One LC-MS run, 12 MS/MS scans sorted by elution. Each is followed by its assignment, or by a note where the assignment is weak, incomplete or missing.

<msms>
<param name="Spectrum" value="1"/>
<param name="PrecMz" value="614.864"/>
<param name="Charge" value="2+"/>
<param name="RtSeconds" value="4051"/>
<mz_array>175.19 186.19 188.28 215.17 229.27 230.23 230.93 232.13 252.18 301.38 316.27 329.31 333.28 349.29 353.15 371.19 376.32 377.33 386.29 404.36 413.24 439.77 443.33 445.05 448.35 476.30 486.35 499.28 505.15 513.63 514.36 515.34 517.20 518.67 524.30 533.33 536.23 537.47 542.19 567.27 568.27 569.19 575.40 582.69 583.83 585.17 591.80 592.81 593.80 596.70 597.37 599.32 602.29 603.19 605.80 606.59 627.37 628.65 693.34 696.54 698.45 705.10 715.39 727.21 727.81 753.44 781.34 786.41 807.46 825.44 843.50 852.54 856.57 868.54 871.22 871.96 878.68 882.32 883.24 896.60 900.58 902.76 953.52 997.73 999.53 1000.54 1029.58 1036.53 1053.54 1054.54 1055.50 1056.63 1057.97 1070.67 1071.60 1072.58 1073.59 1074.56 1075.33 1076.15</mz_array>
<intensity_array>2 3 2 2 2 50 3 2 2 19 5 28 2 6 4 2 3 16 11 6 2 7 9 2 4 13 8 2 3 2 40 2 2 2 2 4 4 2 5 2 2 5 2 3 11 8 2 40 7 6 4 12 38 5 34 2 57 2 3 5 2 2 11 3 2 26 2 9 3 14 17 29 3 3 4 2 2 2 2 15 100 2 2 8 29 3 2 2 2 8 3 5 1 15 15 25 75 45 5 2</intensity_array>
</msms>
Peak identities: 900.58 is y10 | 627.37 is b5 | 514.36 is b4 | 602.29 is y6 | 605.80 is parent-H2O^2+ | 329.31 is b1 | 301.38 is a1 | 843.50 is y9 | 896.60 is b8 | 825.44 is b7 or y9-H2O | 715.39 is y7 | 386.29 is b2 | 443.33 is b3 | 786.41 is y8 | 997.73 is b9 | 486.35 is a4 | 1054.54 is b10 | 404.36 is y4 | 316.27 is y3-NH3 | 603.19 is y6 isotope | 868.54 is a8 | 1055.50 is b10 isotope | 807.46 is b7-H2O | 215.17 is y2-NH3 | 175.19 is y1 | 515.34 is b4 isotope
Candidate peptides:
* (tmt)-VGGALPTATGR [secure]
Modified residues: a TMT 6/10/11-plex tag on the N-terminus; Chemical formula: C50[13C]4H94N15[15N]O16; Cleavage: one end was not made by the enzyme

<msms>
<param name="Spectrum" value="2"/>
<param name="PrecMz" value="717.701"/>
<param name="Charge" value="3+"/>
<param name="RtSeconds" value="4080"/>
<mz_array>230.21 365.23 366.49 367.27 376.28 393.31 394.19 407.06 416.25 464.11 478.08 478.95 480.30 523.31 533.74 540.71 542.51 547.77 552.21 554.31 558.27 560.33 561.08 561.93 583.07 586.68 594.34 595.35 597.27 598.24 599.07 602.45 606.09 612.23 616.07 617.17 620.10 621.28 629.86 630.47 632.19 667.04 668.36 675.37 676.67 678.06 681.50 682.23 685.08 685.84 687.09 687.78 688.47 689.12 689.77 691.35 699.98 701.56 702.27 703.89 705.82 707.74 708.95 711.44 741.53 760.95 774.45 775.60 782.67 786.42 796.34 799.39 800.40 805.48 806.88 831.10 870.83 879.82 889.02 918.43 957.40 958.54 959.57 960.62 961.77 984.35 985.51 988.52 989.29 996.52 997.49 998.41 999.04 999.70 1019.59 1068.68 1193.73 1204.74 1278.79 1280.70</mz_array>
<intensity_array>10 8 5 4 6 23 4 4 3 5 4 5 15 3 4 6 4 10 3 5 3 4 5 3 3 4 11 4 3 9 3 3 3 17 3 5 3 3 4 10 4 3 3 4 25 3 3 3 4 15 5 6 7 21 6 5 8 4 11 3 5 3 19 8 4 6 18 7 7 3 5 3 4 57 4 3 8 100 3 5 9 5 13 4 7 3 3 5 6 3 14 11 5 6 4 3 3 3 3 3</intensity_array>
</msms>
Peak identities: 879.82 is y16^2+ | 805.48 is b12-H2O^2+ | 676.67 is y12^2+ | 393.31 is b1 | 689.12 is b9^2+ | 774.45 is y8 | 598.24 is y11^2+ | 365.23 is a1 | 711.44 is parent-H2O^3+ | 775.60 is y8 isotope | 394.19 is b1 isotope | 523.31 is y5 | 799.39 is b5
Candidate peptides:
* (tmt)-YPPPDREYEGPPPPPGR at M+1 [secure]
Modified residues: a TMT 6/10/11-plex tag on the N-terminus; Chemical formula: C96[13C]4H145N24[15N]O28

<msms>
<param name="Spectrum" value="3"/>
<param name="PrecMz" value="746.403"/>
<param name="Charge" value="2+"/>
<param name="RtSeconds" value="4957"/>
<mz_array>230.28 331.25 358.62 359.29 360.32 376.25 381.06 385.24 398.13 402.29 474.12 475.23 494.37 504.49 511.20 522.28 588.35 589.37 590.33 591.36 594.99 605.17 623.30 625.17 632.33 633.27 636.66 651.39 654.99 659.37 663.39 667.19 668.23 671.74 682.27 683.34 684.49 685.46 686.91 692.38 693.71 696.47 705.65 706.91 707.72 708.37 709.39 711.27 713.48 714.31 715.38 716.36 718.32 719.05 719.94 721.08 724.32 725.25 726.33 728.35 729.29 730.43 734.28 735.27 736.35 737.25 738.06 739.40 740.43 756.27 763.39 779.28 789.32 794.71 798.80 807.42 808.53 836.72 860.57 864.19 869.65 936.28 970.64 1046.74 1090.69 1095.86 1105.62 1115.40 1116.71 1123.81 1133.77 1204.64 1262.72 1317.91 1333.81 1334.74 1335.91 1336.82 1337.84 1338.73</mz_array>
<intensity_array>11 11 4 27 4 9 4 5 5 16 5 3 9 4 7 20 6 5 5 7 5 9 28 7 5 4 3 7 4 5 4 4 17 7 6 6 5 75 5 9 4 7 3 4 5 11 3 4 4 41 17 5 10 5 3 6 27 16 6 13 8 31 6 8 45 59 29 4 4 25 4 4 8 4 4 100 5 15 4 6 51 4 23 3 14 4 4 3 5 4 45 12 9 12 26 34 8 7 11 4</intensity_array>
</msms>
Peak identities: 807.42 is b5 | 685.46 is y6 | 737.25 is parent-H2O^2+ | 869.65 is y8 | 736.35 is b4 | 1133.77 is y10 | 623.30 is b3 | 359.29 is b1 | 756.27 is y7 | 970.64 is y9 | 522.28 is b2 | 402.29 is y3 | 1090.69 is b8 | 1317.91 is b10 | 1204.64 is b9 | 708.37 is a4 | 331.25 is a1 | 718.32 is b4-H2O | 494.37 is a2 | 588.35 is y5 | 385.24 is y3-NH3 | 808.53 is b5 isotope | 1116.71 is y10-NH3 | 360.32 is b1 isotope | 739.40 is y7-NH3
Candidate peptides:
* (tmt)-EYTLAPGQ(deam)NLR [secure]
Modified residues: a TMT 6/10/11-plex tag on the N-terminus and deamidation on Q8; Chemical formula: C63[13C]4H107N16[15N]O21

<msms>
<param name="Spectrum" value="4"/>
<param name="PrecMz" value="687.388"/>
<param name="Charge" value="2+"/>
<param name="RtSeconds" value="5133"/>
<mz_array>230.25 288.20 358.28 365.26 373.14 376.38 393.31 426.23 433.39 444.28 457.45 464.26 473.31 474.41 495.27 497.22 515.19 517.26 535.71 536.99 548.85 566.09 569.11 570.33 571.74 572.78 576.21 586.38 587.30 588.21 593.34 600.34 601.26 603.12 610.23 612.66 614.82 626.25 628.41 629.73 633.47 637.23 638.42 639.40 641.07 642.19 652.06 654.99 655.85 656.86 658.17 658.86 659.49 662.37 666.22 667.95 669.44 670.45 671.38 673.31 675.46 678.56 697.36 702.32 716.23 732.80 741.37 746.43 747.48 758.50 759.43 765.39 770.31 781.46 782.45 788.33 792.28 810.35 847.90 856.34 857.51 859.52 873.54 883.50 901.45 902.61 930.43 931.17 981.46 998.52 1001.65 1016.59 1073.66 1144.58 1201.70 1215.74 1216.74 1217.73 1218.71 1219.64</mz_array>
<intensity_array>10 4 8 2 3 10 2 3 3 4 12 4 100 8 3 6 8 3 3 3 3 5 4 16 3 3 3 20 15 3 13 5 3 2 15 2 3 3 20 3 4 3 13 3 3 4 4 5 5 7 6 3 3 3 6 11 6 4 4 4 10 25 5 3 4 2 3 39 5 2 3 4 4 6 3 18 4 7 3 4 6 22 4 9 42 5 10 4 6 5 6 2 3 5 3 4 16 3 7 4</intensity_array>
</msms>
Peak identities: 473.31 is y2 | 901.45 is b9 | 746.43 is y4 | 678.56 is parent-H2O^2+ | 859.52 is y5 | 628.41 is b7 | 586.38 is y3 | 788.33 is b8 | 610.23 is b7-H2O | 930.43 is y6 | 376.38 is y1 | 883.50 is b9-H2O | 358.28 is y1-H2O | 474.41 is y2 isotope | 515.19 is b6 | 1001.65 is y7 | 497.22 is b6-H2O | 902.61 is b9 isotope | 998.52 is b10 | 747.48 is y4 isotope | 600.34 is a7 | 770.31 is b8-H2O | 444.28 is b5 | 373.14 is b4 | 426.23 is b5-H2O
Candidate peptides:
* TEAAAALC(cam)IPK(tmt) [secure]
Modified residues: carbamidomethylation on C8 and a TMT 6/10/11-plex tag on K11; Chemical formula: C57[13C]4H105N14[15N]O18S

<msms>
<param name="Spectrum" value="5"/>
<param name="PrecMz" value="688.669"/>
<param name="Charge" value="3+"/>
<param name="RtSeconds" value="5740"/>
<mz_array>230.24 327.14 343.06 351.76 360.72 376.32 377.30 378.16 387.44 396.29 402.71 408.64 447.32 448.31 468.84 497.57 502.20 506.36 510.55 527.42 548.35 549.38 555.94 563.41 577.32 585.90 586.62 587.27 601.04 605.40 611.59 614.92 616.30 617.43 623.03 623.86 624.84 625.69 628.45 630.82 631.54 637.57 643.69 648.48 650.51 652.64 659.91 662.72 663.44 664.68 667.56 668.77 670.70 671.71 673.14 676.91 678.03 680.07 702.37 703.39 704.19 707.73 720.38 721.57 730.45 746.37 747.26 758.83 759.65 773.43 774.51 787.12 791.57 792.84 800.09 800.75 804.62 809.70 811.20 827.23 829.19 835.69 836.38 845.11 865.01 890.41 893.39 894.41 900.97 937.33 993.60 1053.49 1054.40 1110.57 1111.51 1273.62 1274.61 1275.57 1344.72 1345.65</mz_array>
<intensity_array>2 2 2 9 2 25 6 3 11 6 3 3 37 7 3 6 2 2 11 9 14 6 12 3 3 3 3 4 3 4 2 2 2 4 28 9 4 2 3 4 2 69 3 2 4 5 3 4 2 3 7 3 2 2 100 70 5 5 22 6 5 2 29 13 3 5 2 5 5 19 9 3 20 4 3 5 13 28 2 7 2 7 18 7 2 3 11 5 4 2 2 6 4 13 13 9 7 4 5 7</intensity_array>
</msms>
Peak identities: 673.14 is b9^2+ | 637.57 is b8^2+ | 447.32 is y2 | 720.38 is y5 | 809.70 is b12^2+ | 376.32 is y1 | 702.37 is y5-H2O | 791.57 is y6 | 773.43 is y6-H2O | 548.35 is y3 | 1110.57 is b7 | 804.62 is y12^2+ | 721.57 is y5 isotope | 555.94 is b7^2+ | 893.39 is b5 | 1273.62 is b8 | 774.51 is y6-H2O isotope | 527.42 is b6^2+ | 1274.61 is b8 isotope | 448.31 is y2 isotope | 549.38 is y3 isotope | 377.30 is y1 isotope | 1053.49 is b6 | 758.83 is b11^2+ | 894.41 is b5 isotope | 746.37 is b4 | 1344.72 is b9 | 605.40 is y4 | 1054.40 is b6 isotope | 617.43 is b3 | 659.91 is y10^2+ | 747.26 is b4 isotope
Candidate peptides:
* (tmt)-INC(cam)EFC(cam)GYAN(deam)GTAK(tmt) [secure]
Modified residues: a TMT 6/10/11-plex tag on the N-terminus, carbamidomethylation on C3, carbamidomethylation on C6, deamidation on N10 and a TMT 6/10/11-plex tag on K14; Chemical formula: C83[13C]8H140N20[15N]2O28S2

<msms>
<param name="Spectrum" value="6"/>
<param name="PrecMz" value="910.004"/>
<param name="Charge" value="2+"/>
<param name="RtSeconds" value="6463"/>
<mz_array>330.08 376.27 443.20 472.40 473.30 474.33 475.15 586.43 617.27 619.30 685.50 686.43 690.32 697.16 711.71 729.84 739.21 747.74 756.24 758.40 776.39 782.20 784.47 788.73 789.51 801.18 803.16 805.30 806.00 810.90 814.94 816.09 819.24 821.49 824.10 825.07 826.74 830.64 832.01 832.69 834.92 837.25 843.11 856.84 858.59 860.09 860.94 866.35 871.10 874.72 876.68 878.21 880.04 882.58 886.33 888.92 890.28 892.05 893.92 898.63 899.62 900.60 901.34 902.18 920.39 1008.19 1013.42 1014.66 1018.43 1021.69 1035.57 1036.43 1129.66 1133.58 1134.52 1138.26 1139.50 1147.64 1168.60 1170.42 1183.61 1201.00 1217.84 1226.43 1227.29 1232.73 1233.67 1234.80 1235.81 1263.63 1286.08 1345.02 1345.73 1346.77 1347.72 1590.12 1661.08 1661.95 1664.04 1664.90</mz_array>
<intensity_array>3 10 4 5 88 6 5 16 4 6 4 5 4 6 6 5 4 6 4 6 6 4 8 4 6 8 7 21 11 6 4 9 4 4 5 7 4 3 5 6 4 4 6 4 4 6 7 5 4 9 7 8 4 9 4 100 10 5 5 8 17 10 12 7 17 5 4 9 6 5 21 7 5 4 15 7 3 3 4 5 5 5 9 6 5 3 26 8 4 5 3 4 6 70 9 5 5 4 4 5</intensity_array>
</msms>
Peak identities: 473.30 is y2 | 1346.77 is b11 | 1233.67 is b10 | 805.30 is b6 | 1035.57 is b8 | 899.62 is y6 | 920.39 is b7 | 586.43 is y3 | 1134.52 is b9 | 901.34 is parent-H2O^2+ | 376.27 is y1 | 900.60 is y6 isotope | 1014.66 is y7 | 882.58 is y6-NH3 | 784.47 is y5 | 1234.80 is b10 isotope | 1036.43 is b8 isotope | 1018.43 is b8-NH3 | 474.33 is y2 isotope | 619.30 is b4 | 472.40 is b3 | 1129.66 is y8 | 1183.61 is y9-NH3 | 685.50 is y4 | 690.32 is b5 | 330.08 is a2
Candidate peptides:
* (tmt)-AGNFADN(deam)DVVIPK(tmt) [secure]
Modified residues: a TMT 6/10/11-plex tag on the N-terminus, deamidation on N7 and a TMT 6/10/11-plex tag on K13; Chemical formula: C76[13C]8H133N17[15N]2O25

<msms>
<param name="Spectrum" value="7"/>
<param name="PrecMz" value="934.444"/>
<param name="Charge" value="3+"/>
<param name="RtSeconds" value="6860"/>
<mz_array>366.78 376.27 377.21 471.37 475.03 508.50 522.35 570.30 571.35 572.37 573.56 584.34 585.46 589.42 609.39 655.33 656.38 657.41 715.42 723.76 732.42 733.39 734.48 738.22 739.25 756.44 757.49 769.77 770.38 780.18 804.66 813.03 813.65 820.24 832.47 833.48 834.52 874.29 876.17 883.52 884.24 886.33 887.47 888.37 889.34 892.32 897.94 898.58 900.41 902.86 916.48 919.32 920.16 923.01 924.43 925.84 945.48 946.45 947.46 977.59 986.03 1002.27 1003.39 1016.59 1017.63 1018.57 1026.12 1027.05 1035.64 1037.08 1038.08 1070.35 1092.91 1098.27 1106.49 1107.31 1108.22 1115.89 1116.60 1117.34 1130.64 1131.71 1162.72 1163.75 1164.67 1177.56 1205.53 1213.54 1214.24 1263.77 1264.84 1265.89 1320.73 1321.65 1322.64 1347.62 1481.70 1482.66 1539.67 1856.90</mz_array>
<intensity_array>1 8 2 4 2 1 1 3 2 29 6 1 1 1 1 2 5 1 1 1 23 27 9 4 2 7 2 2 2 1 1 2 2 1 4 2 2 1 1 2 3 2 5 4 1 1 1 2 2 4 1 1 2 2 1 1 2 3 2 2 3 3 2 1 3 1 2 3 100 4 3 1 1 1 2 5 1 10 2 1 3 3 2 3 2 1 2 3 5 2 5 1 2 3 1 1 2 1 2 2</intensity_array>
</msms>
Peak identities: 1035.64 is b17^2+ | 572.37 is y3 | 732.42 is y4 | 1115.89 is b18^2+ | 376.27 is y1 | 756.44 is b5 | 573.56 is y3 isotope | 887.47 is b6 | 471.37 is b2 | 946.45 is y6 | 986.03 is b16^2+ | 1213.54 is b20^2+ | 1321.65 is y10 | 570.30 is b3 | 1017.63 is y7 | 947.46 is y6 isotope | 377.21 is y1 isotope | 1106.49 is b18-H2O^2+ | 1481.70 is y11 | 757.49 is b5 isotope | 1482.66 is y11 isotope | 1322.64 is y10 isotope | 1018.57 is y7 isotope
Candidate peptides:
* (tmt)-IQVSVMDC(cam)TGC(cam)GSC(cam)AN(deam)VC(cam)PVK(tmt) [probable]
Modified residues: a TMT 6/10/11-plex tag on the N-terminus, carbamidomethylation on C8, carbamidomethylation on C11, carbamidomethylation on C14, deamidation on N16, carbamidomethylation on C18 and a TMT 6/10/11-plex tag on K21; Chemical formula: C108[13C]8H195N29[15N]2O38S5

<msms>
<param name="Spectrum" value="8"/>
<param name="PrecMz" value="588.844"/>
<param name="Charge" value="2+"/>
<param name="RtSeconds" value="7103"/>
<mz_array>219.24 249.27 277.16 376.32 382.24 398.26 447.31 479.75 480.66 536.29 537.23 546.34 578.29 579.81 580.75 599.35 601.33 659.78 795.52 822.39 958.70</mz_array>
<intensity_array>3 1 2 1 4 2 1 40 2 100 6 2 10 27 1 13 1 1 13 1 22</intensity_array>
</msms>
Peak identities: 579.81 is parent-H2O^2+ | 958.70 is b8 | 795.52 is b7 | 599.35 is b5 | 578.29 is y5 | 219.24 is y2
Candidate peptides:
* (tmt)-IGAGAPVYLS [favoured]

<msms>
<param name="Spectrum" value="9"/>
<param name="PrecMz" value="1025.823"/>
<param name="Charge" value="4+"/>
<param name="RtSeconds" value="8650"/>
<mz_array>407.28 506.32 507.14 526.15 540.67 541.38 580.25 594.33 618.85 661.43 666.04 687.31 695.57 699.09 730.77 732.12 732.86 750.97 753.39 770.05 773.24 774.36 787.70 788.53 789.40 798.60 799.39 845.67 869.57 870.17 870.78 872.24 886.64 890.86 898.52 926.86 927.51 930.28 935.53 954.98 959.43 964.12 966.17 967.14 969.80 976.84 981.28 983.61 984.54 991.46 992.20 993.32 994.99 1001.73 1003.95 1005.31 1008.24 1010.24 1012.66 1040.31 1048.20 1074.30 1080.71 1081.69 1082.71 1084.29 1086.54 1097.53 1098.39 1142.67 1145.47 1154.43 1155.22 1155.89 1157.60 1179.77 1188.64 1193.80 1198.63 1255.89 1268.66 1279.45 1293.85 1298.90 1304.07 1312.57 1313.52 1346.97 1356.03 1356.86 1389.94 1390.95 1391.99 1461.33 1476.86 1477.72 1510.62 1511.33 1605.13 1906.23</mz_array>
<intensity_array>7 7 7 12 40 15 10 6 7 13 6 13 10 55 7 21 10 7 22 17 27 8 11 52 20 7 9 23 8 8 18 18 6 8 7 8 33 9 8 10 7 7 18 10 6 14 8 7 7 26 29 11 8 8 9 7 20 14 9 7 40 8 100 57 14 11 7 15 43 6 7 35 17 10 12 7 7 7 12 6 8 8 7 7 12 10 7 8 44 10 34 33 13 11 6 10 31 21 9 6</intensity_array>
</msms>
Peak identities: 1080.71 is y10 | 1081.69 is y10 isotope | 788.53 is b11^2+ | 1356.03 is b22^2+ | 1048.20 is b15^2+ | 1154.43 is b17^2+ | 1389.94 is y13 | 927.51 is b13^2+ | 1390.95 is y13 isotope | 1510.62 is b25^2+ | 991.46 is b14^2+ | 753.39 is b10^2+ | 1097.53 is b16^2+ | 695.57 is y13^2+ | 1312.57 is b21^2+ | 1605.13 is y16 | 869.57 is y8-NH3 | 1346.97 is b22-H2O^2+ | 870.17 is b12^2+ | 506.32 is y4 | 1005.31 is y29^3+ | 983.61 is y9 | 1179.77 is y11 | 886.64 is y8 | 594.33 is b7^2+ | 1906.23 is y19
Candidate peptides:
* (tmt)-K(tmt)LVTGETGEMAYDQLVISTGASPIVPPLPGLPHPR at M+1 [probable]
Modified residues: a TMT 6/10/11-plex tag on the N-terminus and a TMT 6/10/11-plex tag on K1; Chemical formula: C180[13C]8H306N44[15N]2O53S

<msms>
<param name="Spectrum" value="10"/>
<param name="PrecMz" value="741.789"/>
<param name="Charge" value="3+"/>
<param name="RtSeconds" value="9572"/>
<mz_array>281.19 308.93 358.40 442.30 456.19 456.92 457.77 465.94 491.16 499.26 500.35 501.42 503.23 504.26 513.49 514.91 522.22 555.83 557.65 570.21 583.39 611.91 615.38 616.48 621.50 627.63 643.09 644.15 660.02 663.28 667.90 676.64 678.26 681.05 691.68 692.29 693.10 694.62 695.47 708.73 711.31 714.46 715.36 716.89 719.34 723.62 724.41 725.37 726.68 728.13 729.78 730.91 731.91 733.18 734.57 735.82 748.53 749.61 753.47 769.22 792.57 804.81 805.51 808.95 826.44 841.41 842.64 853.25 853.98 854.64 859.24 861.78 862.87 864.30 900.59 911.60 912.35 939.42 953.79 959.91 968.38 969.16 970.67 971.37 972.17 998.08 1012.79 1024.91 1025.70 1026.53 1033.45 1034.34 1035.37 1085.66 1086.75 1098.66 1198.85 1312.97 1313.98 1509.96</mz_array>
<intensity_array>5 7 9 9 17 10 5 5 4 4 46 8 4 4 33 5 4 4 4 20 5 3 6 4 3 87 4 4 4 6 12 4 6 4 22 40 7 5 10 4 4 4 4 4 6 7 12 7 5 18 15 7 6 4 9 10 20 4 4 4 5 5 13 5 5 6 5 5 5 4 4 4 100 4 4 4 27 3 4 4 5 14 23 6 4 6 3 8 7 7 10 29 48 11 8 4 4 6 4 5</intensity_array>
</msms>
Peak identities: 862.87 is b12^2+ | 627.63 is b8^2+ | 500.35 is y4 | 692.29 is b9^2+ | 513.49 is b6^2+ | 912.35 is b13^2+ | 970.67 is y8 | 570.21 is b7^2+ | 748.53 is b10^2+ | 456.19 is b5^2+ | 1085.66 is y9 | 735.82 is parent-H2O^3+ | 358.40 is b3^2+ | 1086.75 is y9 isotope | 501.42 is y4 isotope | 615.38 is y5 | 911.60 is b5 | 1198.85 is y10
Candidate peptides:
* (tmt)-GK(tmt)APVNIDQ(deam)LIDVILR [probable]
Modified residues: a TMT 6/10/11-plex tag on the N-terminus, a TMT 6/10/11-plex tag on K2 and deamidation on Q9; Chemical formula: C95[13C]8H177N23[15N]2O28

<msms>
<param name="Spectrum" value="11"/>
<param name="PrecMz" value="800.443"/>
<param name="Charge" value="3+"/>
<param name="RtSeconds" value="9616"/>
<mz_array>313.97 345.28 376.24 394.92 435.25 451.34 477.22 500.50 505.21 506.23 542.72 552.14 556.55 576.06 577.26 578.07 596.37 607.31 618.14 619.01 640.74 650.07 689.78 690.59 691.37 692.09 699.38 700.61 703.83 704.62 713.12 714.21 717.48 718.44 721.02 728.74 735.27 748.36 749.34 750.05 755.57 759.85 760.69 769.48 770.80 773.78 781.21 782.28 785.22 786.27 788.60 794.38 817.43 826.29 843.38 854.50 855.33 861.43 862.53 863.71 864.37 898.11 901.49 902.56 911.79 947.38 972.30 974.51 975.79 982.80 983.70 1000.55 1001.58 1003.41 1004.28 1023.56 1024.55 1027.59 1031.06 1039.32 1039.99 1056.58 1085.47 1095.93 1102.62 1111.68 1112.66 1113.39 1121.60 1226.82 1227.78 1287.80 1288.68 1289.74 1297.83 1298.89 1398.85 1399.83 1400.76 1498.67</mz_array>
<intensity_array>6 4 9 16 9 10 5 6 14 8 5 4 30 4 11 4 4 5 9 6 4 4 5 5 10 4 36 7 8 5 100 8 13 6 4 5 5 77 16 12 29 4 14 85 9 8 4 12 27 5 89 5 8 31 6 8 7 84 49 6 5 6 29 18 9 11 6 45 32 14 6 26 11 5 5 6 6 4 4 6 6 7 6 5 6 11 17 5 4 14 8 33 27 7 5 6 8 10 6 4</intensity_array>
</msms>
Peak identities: 713.12 is b11^2+ | 788.60 is b5 | 769.48 is b12^2+ | 861.43 is y8 | 748.36 is y7 | 862.53 is y8 isotope | 974.51 is y9 | 699.38 is b4-H2O or y13^2+ | 1287.80 is b10 | 826.29 is b13^2+ | 556.55 is y10^2+ | 901.49 is b6 | 1288.68 is b10 isotope | 1000.55 is b7 | 902.56 is b6 isotope | 1112.66 is b19^2+ | 394.92 is b5^2+ | 1226.82 is y11 | 982.80 is b17^2+ | 760.69 is b12-H2O^2+ | 717.48 is b4 | 1001.58 is b7 isotope | 1111.68 is y10 | 577.26 is y5 | 947.38 is b16^2+ | 691.37 is y6 | 451.34 is b6^2+ | 911.79 is b15^2+ | 435.25 is y3 | 618.14 is b3 | 1398.85 is y13 | 854.50 is b14^2+ | 1227.78 is y11 isotope | 718.44 is b4 isotope | 1297.83 is y12 | 345.28 is b1 | 1027.59 is y19^2+ | 578.07 is y5 isotope
Candidate peptides:
* (tmt)-DLC(cam)VAIVTADHLIGNAALFR at M+1 [secure]
Modified residues: a TMT 6/10/11-plex tag on the N-terminus and carbamidomethylation on C3; Chemical formula: C104[13C]4H177N28[15N]O30S

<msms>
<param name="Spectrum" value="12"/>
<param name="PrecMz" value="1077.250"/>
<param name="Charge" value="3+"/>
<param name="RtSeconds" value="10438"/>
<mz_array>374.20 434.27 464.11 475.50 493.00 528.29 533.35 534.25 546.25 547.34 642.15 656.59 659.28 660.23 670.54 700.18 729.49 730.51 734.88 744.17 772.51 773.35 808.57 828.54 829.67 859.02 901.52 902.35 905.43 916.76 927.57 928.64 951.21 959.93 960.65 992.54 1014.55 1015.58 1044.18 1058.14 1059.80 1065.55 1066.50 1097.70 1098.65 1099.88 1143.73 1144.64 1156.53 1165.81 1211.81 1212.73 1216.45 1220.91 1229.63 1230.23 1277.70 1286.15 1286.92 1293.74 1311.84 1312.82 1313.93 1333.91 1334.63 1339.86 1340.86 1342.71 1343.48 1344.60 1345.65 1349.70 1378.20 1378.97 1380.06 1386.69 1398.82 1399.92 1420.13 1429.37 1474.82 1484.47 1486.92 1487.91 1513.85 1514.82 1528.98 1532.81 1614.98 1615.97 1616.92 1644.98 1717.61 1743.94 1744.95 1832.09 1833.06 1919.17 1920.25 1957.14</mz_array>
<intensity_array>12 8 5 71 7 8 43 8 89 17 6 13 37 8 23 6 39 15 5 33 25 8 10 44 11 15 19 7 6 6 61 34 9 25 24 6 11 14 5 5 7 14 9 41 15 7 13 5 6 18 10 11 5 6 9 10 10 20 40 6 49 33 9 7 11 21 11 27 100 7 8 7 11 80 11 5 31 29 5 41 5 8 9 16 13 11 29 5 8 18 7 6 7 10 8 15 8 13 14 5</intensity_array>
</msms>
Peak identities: 546.25 is y5 | 927.57 is b7 | 1311.84 is y12 | 828.54 is b6 | 533.35 is b3 | 1097.70 is b9 | 729.49 is b5 | 659.28 is y6 | 928.64 is b7 isotope | 744.17 is b12^2+ | 1312.82 is y12 isotope | 1398.82 is y13 | 1399.92 is y13 isotope | 1342.71 is b23^2+ | 772.51 is y7 | 959.93 is b16^2+ | 670.54 is b11^2+ | 1339.86 is b11 | 1286.15 is b22^2+ | 901.52 is y8 | 1615.97 is b13 | 547.34 is y5 isotope | 1098.65 is b9 isotope | 730.51 is b5 isotope | 859.02 is b14^2+ | 1832.09 is b15 | 1920.25 is b16 isotope | 656.59 is y12^2+ | 1143.73 is y10 | 1513.85 is y14 | 1919.17 is b16 | 374.20 is y3 | 1378.20 is b24^2+ | 1014.55 is y9 | 1340.86 is b11 isotope | 829.67 is b6 isotope | 1514.82 is y14 isotope | 1211.81 is b10 | 1743.94 is y16 | 1229.63 is b21^2+ | 1486.92 is b12 | 951.21 is b16-H2O^2+ | 534.25 is b3 isotope | 1614.98 is y15 | 773.35 is y7 isotope | 660.23 is y6 isotope | 434.27 is b2 | 528.29 is y5-H2O | 1744.95 is y16 isotope | 1833.06 is b15 isotope | 902.35 is y8 isotope | 1333.91 is b23-H2O^2+ | 1616.92 is b13 isotope | 1349.70 is y25^2+ | 916.76 is b15^2+ | 1220.91 is b21-H2O^2+ | 1293.74 is y12-H2O | 1144.64 is y10 isotope | 1044.18 is b18^2+ | 1058.14 is y19-H2O^2+
Candidate peptides:
* (tmt)-FGVPVVVGINQFETDSPAELELLATQAR [secure]
Modified residues: a TMT 6/10/11-plex tag on the N-terminus; Chemical formula: C143[13C]4H234N35[15N]O45; Cleavage: one end was not made by the enzyme

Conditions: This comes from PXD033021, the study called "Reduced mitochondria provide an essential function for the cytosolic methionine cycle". Taxon: Paratrimastix pyriformis. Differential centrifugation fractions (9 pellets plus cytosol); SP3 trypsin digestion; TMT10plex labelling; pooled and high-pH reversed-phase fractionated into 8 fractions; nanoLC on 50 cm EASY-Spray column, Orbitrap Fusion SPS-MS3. Conditions of this sample: material: cells; tmt channels: differential centrifugation subcellular fractions (LOPIT). Proteolytic enzyme: trypsin. Instrument: Orbitrap Fusion, CID. Fragment masses are of low resolution, good to about 0.5 m/z.